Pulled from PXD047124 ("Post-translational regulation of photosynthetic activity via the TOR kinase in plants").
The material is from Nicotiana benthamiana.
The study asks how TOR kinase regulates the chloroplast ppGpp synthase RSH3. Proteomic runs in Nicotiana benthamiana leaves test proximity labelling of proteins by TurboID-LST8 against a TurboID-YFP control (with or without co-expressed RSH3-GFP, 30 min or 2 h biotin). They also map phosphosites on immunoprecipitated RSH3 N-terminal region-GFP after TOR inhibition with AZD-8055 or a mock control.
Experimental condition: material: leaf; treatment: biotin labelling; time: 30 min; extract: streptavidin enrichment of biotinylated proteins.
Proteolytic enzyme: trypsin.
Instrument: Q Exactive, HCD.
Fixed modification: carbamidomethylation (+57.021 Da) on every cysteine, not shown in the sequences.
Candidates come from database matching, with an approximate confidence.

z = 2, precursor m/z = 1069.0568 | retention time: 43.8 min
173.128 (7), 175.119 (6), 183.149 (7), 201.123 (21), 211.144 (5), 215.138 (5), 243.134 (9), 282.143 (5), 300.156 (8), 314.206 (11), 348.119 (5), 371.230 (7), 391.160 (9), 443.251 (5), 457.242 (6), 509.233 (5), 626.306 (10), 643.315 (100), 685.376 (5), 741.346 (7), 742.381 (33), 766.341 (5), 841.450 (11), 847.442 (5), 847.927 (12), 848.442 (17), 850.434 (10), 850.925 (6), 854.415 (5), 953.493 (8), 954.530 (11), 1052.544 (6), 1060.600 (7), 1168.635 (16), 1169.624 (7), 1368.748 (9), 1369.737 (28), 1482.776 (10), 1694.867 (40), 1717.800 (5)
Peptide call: SLIEPDGGSLVDLVVPENQR
Confidence in the match: firm
Other possibilities: none found
Modified residues: none
Share of listed intensity explained: 61%
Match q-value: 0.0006
Termini: one end was not made by the enzyme
Labelled peaks:
173.128 7 a2
175.119 6 y1
183.149 7 ?
201.123 21 b2
211.144 5 ?
215.138 5 int. IE-CO
243.134 9 int. IE
282.143 5 ?
300.156 8 ?
314.206 11 b3
348.119 5 ?
371.230 7 ?
391.160 9 ?
443.251 5 b4
457.242 6 ?
509.233 5 ?
626.306 10 ?
643.315 100 y5
685.376 5 ?
741.346 7 ?
742.381 33 y6
766.341 5 ?
841.450 11 y7
847.442 5 ?
847.927 12 ?
848.442 17 ?
850.434 10 ?
850.925 6 ?
854.415 5 ?
953.493 8 ?
954.530 11 y8
1052.544 6 y9-NH3
1060.600 7 ?
1168.635 16 y10
1169.624 7 ?
1368.748 9 y12
1369.737 28 ?
1482.776 10 y14
1694.867 40 y16
1717.800 5 ?